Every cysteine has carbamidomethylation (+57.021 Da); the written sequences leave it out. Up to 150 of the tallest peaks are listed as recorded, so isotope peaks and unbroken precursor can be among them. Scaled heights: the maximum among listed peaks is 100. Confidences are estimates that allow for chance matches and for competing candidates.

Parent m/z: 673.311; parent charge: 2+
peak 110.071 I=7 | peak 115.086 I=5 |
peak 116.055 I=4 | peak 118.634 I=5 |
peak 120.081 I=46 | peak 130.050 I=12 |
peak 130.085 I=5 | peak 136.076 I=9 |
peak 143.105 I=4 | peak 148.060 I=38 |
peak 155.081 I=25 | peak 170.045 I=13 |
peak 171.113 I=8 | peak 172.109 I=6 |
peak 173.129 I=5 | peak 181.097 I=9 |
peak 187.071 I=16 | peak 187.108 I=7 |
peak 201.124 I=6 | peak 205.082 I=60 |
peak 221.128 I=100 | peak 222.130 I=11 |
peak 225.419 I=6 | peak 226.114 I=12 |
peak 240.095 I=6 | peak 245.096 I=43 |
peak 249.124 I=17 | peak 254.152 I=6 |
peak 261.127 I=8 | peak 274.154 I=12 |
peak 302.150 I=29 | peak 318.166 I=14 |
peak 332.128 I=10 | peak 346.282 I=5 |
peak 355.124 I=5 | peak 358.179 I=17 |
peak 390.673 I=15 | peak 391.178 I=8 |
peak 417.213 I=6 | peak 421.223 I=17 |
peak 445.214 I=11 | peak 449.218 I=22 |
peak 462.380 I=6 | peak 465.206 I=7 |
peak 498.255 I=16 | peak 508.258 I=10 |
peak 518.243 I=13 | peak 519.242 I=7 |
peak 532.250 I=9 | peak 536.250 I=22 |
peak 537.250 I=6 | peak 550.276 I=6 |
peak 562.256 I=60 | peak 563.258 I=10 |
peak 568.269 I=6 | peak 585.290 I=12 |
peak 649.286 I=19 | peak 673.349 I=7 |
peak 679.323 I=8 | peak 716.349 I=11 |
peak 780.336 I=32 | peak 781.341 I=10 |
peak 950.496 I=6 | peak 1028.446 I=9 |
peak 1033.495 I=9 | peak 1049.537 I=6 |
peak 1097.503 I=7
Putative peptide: TFPGFFSPM[+15.9949]LGE
Confidence in the match: 90%
Alternative assignments: TFPGFFSP[+15.9949]MLGE, 10%
Positional isomers that this scan does not fully resolve.
Molecular formula: C64H88N12O18S
Calculated mass: 1344.6060 Da
Intensity explained: 70%
Backbone bonds with an ion: 8 of 11
Source protein: Fibrinogen alpha chain (FGA, P02671)
Protein positions: 528-539
Specificity: one end was not made by the enzyme
Fragment annotation (best match): 120.081 F immonium, 130.050 y1-H2O, 148.060 y1, 155.081 int(PG), 171.113 int(LG), 187.071 y2-H2O, 205.082 y2, 221.128 a2, 222.130 a2 isotope, 245.096 int(PM[+15.9949]), 249.124 b2, 261.127 int(M[+15.9949]L), 302.150 int(FPG), 318.166 y3, 332.128 int(SPM[+15.9949]), 358.179 int(PM[+15.9949]L), 445.214 int(SPM[+15.9949]L), 449.218 int(FPGF), 465.206 y4, 498.255 y5-CH4SO, 532.250 b5-H2O, 536.250 int(PGFFS), 537.250 int(PGFFS) isotope, 550.276 b5, 562.256 y5, 563.258 y5 isotope, 585.290 y6-CH4SO, 649.286 y6, 679.323 b6-H2O, 1028.446 b9, 1033.495 y10-CH4SO, 1097.503 y10

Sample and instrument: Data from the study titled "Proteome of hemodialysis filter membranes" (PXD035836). Derived from Homo sapiens. Recorded for this sample: material: hemodialysis membrane eluate; clinical group: end stage renal disease; treatment: hemodialysis; extract: chaotropic buffer elution; time: day 9; method: Orbitrap Exploris 480 with FAIMS. The peptides come from proteins digested with trypsin. The experiment used HCD for fragmentation.